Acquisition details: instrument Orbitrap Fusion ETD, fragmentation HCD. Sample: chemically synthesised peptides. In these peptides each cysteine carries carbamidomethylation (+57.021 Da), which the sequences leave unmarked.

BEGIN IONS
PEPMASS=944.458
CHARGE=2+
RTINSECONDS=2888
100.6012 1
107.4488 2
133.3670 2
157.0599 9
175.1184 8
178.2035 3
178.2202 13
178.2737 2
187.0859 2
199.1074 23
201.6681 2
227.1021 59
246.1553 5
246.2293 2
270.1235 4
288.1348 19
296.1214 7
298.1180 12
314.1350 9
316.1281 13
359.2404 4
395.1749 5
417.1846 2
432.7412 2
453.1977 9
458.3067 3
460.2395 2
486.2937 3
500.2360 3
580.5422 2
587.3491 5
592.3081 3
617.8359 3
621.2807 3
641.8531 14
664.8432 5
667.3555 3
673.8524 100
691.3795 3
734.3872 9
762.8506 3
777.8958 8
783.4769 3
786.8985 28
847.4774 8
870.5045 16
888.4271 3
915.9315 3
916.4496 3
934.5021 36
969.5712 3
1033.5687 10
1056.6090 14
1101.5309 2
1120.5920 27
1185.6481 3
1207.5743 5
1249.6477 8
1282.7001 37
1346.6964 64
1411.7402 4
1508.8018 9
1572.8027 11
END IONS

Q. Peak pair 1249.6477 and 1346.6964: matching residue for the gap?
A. Subtraction gives 97.0487, which matches the residue mass of proline (P) (97.0528).

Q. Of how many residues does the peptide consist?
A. Its length is 16 residues.

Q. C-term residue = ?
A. Arginine (R).

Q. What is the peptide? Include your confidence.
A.
#1 EWPEPESVSLM(ox)EVLAR | 0.99

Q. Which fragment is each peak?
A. 673.8524 [y12++]; 1346.6964 [y12+]; 227.1021 [internal PE]; 1282.7001 [y12-CH4SO+]; 934.5021 [y8+]; 786.8985 [y14++]; 1120.5920 [y10+]; 199.1074 [internal PE-CO]; 288.1348 [a2+]; 870.5045 [y8-CH4SO+]; 1056.6090 [y10-CH4SO+]; 641.8531 [y12-CH4SO++]; 316.1281 [b2+]; 298.1180 [b2-H2O+]; 1572.8027 [y14+]; 1033.5687 [y9+]; 1508.8018 [y14-CH4SO+]; 453.1977 [internal PEPE]; 314.1350 [internal PES]; 734.3872 [y6+]; 1249.6477 [y11+]; 847.4774 [y7+]; 175.1184 [y1+]; 777.8958 [y14-H2O++]; 296.1214 [internal PES-H2O]; 395.1749 [b3-H2O+]; 664.8432 [y12-H2O++]; 246.1553 [y2+]; 587.3491 [y5+]; 1411.7402 [y13-CH4SO+]; 359.2404 [y3+]; 969.5712 [y9-CH4SO+]; 458.3067 [y4+]; 500.2360 [internal PESVS]; 783.4769 [y7-CH4SO+]; 1185.6481 [y11-CH4SO+]

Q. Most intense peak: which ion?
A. What appears at m/z 673.8524 is y12++, namely the last 12 residues (PESVSLMEVLAR), charge 2+.